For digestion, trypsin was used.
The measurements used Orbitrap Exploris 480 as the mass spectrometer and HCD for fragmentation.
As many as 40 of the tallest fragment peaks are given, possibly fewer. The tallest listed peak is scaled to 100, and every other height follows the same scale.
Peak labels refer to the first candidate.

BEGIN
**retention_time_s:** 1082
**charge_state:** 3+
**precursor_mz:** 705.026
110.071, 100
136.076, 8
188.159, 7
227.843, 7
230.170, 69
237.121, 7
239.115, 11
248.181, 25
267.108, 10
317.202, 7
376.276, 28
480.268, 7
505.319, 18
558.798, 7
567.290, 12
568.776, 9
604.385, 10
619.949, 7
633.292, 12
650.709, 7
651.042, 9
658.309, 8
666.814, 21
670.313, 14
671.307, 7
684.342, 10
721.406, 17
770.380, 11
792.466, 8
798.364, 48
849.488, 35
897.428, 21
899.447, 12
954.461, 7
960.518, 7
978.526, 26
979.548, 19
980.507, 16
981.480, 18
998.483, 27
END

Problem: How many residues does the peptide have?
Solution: It contains 15 residues.

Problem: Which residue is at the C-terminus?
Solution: K = lysine.

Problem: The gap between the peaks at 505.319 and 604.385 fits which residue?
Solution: The residue matching the gap of 99.066 is valine (V), residue mass 99.068.

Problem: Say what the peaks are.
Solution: 110.071 immonium H, 136.076 immonium Y, 230.170 tag ion, 239.115 TH internal, 267.108 HE internal, 317.202 b1, 376.276 y1, 480.268 b2, 505.319 y2, 567.290 b3, 604.385 y3, 670.313 b4, 792.466 y5, 798.364 b5, 849.488 y6, 897.428 b6, 960.518 y7-H2O, 978.526 y7, 998.483 b7

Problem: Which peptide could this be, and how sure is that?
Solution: [+229.1629]-SYSCQVTHEGSTVEK[+229.1629]
Assignment confidence: high
Other contenders: none

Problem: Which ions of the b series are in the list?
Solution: b1, b2, b3, b4, b5, b6 and b7.